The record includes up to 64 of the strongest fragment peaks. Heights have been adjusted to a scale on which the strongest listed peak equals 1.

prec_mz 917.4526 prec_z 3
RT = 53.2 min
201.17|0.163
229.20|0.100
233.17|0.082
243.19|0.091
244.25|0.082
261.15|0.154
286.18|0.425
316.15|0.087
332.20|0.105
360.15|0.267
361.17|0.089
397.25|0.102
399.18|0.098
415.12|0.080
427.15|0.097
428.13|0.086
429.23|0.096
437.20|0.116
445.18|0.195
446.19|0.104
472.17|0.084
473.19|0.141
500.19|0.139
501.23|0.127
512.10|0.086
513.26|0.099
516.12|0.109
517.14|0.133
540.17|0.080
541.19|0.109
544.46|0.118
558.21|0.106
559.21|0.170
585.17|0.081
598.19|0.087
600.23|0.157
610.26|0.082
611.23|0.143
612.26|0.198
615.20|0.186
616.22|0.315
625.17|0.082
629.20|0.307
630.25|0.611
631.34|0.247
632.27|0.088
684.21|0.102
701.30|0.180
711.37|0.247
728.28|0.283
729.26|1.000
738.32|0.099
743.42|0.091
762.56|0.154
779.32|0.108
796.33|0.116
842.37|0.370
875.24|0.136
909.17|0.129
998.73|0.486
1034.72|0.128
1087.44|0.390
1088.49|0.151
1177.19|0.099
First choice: GLDIENLPYVIHADIPDEDGYVHR - fairly high
Modifications: none | Formula: C123H184N32O40 | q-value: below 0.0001 | Species: Bacillus subtilis
What each peak is:
mz,ion
286.18,b3
399.18,b4
544.46,y9²⁺
728.28,y6-H2O
729.26,y6-NH3
738.32,b7-NH3
762.56,y13²⁺
875.24,y7
998.73,y17²⁺
1087.44,y9
1088.49,y9 M+1

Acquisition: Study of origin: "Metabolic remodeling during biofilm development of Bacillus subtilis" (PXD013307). Sample organism: Bacillus subtilis subsp. subtilis NCIB 3610 = ATCC 6051 = DSM 10. Experimental condition: strain: NCIB 3610; material: pellicle biofilm cells; time: 28 h. The digest was prepared with trypsin. Acquired with HCD fragmentation. Fragment masses are of low resolution, good to about 0.5 m/z.